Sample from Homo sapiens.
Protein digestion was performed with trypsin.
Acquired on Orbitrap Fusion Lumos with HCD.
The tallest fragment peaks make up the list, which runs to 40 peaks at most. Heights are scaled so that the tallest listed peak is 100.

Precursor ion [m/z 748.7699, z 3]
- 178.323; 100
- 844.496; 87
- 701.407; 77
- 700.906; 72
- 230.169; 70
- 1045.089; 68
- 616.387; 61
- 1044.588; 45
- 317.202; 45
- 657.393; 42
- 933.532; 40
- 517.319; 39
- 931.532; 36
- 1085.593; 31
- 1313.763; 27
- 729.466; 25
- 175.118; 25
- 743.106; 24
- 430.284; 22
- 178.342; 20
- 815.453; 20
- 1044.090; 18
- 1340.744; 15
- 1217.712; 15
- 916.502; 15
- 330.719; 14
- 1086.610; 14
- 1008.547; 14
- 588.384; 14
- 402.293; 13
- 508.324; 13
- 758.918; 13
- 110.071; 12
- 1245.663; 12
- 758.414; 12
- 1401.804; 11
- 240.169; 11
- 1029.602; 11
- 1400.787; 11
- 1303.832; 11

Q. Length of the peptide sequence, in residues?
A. The peptide has 17 residues.

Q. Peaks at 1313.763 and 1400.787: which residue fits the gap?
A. Gap: 87.024 | Match: serine (S) | Residue mass: 87.032

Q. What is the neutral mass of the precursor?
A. Neutral mass: 2243.288 Da; formula: (m/z − 1.00728) × 3.

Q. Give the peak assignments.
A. 175.118 y1, 230.169 cleaved tag, 317.202 b1, 330.719 y3^2, 402.293 a2, 430.284 b2, 517.319 b3, 616.387 b4, 657.393 y10^2, 700.906 y11^2, 701.407 y11^2 M+1, 729.466 b5, 743.106 precursor-NH3^3, 758.414 y12^2, 758.918 y12^2 M+1, 844.496 b6, 916.502 y6-NH3, 931.532 b7, 933.532 y6, 1029.602 y7-NH3, 1085.593 b9, 1313.763 y10, 1400.787 y11

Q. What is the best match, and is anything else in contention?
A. [TMT6plex]-SISVIDSPGILSGEK[TMT6plex]QR
Certainty: very high

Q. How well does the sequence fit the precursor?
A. With a calculated m/z of 748.7703, the error comes to -0.5 ppm.

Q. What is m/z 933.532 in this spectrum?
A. The peak at m/z 933.532 is the ion y6, which here means the last 6 residues (SGEKQR), charge 1+.

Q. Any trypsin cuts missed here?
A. Yes, 1: after K15.

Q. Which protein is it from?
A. EH domain-containing protein 4 (EHD4, Q9H223), residues 151 to 167.